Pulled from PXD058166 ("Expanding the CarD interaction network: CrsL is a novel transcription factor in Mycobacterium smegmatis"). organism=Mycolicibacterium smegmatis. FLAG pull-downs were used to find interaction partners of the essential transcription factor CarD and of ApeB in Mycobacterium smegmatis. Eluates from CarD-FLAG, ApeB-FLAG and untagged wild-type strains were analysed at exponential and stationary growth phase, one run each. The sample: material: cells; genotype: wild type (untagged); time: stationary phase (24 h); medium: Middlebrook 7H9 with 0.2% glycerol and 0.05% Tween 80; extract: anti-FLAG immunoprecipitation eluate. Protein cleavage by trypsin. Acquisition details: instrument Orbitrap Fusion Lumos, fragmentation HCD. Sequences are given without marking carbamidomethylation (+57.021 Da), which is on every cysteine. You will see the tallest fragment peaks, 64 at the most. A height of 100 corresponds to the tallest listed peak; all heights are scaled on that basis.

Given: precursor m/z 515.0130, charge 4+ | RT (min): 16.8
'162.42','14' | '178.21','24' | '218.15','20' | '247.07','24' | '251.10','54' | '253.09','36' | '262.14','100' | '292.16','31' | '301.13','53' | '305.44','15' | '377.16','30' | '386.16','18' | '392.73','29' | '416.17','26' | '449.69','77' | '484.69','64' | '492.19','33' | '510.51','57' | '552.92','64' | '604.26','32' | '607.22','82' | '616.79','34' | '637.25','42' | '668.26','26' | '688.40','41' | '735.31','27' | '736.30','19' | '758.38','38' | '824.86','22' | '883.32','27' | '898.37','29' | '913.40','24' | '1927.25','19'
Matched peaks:
218.15  y2 +AK
688.40  y7
758.38  y15^2+
301.13  b2 +HY
616.79  b12^2+
377.16  b8-H2O^2+
510.51  prec-H2O^4+
Possible sequences:
1) HYAAVGGDHNPIHTNAIAAK: probable
Modifications: none
Chemical formula: C90H137N29O27
Calculated monoisotopic mass: 2056.0239 Da
Explained intensity: 22%
Bonds covered: 5 of 19
Protein: MaoC-like dehydratase (MSMEI_0364, I7F5F7)
Location: 188-207
Protein's organism: Mycolicibacterium smegmatis
Neutral mass: 2056.023 Da